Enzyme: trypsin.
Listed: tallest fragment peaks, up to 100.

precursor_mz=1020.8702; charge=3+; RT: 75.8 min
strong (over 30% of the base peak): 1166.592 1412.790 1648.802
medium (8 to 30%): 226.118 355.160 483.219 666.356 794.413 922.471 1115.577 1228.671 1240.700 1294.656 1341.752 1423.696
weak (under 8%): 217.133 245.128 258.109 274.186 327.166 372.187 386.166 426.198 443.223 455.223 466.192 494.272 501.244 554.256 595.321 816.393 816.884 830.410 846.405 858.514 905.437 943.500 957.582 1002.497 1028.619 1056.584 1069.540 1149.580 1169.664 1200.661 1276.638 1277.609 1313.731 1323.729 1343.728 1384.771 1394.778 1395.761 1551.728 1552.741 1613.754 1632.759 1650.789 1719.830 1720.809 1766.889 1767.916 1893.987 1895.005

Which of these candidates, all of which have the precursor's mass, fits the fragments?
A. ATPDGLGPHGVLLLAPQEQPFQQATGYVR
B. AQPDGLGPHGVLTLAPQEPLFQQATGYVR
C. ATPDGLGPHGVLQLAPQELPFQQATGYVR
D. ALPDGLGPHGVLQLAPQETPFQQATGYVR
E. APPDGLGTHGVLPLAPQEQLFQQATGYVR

Option A. The number of matched b and y ions is 20 for A, 7 for B, 12 for C, 9 for D and 10 for E.

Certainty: 99%
Annotated peaks: 217.13 (internal-PF-CO), 226.12 (internal-PQ), 245.13 (internal-PF), 258.11 (internal-QE), 274.19 (y2), 355.16 (internal-PQE), 386.17 (internal-QEQ), 426.20 (internal-APQE), 483.22 (internal-PQEQ), 494.27 (y4), 501.24 (internal-QPFQ), 595.32 (y5), 666.36 (y6), 794.41 (y7), 816.39 (y14-NH3^2+), 846.41 (b9), 905.44 (y8-NH3), 922.47 (y8), 1002.50 (b11), 1069.54 (y9), 1115.58 (b12), 1149.58 (y10-NH3), 1166.59 (y10), 1228.67 (b13), 1276.64 (y11-H2O), 1277.61 (y11-NH3), 1294.66 (y11), 1323.73 (b14-H2O), 1341.75 (b14), 1394.78 (b15-H2O), 1412.79 (b15), 1423.70 (y12), 1551.73 (y13), 1552.74 (y13 13C), 1648.80 (y14), 1719.83 (y15), 1895.01 (b19)